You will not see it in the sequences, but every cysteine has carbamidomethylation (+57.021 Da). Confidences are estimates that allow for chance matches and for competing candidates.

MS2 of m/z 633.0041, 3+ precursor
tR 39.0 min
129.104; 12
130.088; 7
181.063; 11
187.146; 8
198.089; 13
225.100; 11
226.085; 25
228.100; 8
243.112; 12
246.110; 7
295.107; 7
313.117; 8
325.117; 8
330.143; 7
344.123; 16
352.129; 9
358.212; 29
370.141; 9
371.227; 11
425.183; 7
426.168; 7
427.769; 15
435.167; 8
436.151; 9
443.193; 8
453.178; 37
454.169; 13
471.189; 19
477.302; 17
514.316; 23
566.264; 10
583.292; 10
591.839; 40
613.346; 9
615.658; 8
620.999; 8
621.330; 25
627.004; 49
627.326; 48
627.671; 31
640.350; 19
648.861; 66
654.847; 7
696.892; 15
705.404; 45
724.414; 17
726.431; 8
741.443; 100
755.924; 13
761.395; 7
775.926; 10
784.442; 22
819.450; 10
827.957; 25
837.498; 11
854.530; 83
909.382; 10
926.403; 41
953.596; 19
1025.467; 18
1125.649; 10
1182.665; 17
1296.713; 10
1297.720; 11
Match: QNSGTLNGGDVINLRPNK (0.99)
Modified residues: none; Formula: C78H133N27O28; Share of listed intensity explained: 78%; Protein match: Ras-related protein Rab-23 (RAB23, Q9ULC3); Precursor neutral mass: 1895.990 Da; Residues the ladder does not order: Q1-N2, G9-D10, N13-L14, P16-K18
Explained peaks:
  741.44 y6
  854.53 y7
  648.86 y12²⁺
  627.00 precursor-H2O³⁺
  627.33 precursor-NH3³⁺
  705.40 y13²⁺
  926.40 b10-H2O
  591.84 y11²⁺
  358.21 y3
  226.09 b2-NH3
  827.96 y16²⁺
  514.32 y4
  784.44 y15²⁺
  471.19 b5-NH3
  953.60 y8
  640.35 y12-NH3²⁺
  1025.47 b11-H2O
  477.30 y8²⁺
  1182.67 y11
  724.41 y6-NH3
  344.12 int(NGGD)
  427.77 y7²⁺
  696.89 y13-NH3²⁺
  755.92 y14²⁺
  243.11 b2
  129.10 y1-H2O
  1297.72 y12 13C
  371.23 y6²⁺
  837.50 y7-NH3
  225.10 b2-H2O
  1125.65 y10
  819.45 y16-NH3²⁺
  583.29 b6-H2O
  775.93 y15-NH3²⁺
  1296.71 y12
  370.14 b4-NH3
  313.12 b3-NH3
  228.10 int(SGT-H2O)
  761.40 b15-H2O²⁺
  246.11 int(SGT)
  130.09 y1-NH3
  330.14 b3

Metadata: Taxonomy: Homo sapiens. Note that fragmentation was by HCD.